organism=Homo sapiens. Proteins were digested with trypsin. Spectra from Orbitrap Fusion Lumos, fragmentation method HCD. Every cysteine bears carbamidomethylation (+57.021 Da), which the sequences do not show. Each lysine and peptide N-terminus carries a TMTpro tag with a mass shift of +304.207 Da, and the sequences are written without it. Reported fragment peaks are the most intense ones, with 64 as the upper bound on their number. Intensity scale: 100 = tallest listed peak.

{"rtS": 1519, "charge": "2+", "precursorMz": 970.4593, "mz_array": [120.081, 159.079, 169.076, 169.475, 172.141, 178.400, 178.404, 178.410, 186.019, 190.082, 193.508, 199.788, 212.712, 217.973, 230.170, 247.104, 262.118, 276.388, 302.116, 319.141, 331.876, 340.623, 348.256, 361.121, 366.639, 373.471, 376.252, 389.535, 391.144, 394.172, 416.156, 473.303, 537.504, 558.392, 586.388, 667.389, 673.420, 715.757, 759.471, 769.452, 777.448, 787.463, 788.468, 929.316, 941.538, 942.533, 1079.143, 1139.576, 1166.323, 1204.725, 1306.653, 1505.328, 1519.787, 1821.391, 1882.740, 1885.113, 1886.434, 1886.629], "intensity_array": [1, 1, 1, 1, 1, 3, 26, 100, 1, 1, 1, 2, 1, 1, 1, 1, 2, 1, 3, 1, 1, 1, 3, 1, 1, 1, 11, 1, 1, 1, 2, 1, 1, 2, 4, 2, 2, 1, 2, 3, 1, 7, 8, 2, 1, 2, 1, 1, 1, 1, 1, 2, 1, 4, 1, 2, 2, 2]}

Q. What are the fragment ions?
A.
120.081  imm(F)
190.082  y(2)
247.104  y(3)
348.256  a(1)
376.252  b(1)
394.172  y(4)
473.303  b(2)
558.392  a(3)
586.388  b(3)
673.420  b(4)
759.471  a(5)
769.452  b(5)-H2O
787.463  b(5)
941.538  b(7)

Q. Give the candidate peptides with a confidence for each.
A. APISNPGM(ox)SEAGNFGGN (secure)

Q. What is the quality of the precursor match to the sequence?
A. Theoretical m/z 970.4606; mass error -1.3 ppm.

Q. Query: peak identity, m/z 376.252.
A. The peak at m/z 376.252 is the ion b(1), which here means the first residue (A), charge 1+.

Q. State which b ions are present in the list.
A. b1, b2, b3, b4, b5 and b7.